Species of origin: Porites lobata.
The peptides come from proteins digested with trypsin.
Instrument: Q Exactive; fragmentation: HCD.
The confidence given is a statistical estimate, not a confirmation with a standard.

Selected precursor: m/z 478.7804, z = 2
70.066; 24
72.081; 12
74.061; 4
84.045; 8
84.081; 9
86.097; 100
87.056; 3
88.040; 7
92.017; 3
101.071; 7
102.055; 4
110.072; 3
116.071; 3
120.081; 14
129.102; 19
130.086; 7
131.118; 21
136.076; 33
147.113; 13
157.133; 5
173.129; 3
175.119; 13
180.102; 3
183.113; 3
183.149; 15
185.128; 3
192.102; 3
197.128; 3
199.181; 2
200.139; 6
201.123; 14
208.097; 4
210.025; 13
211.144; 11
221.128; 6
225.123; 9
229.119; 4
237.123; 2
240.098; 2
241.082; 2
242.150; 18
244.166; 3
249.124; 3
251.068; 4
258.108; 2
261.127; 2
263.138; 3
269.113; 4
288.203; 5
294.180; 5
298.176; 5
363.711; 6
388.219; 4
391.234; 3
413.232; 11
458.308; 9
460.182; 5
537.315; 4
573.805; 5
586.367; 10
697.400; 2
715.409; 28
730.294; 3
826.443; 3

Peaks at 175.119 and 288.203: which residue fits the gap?
Peak-to-peak difference 113.084; matches leucine or isoleucine (L/I), residue mass 113.084.

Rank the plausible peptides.
1) LQEQGLIR (firm, 99%)

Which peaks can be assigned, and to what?
imm E-H2O = 84.045; imm L/I = 86.097; imm Q = 101.071; imm E = 102.055; y1 = 175.119; b2-NH3 = 225.123; b2 = 242.150; y2 = 288.203; y7-H2O^2 = 413.232; y4 = 458.308; y5 = 586.367; y6-H2O = 697.400; y6 = 715.409; y7-NH3 = 826.443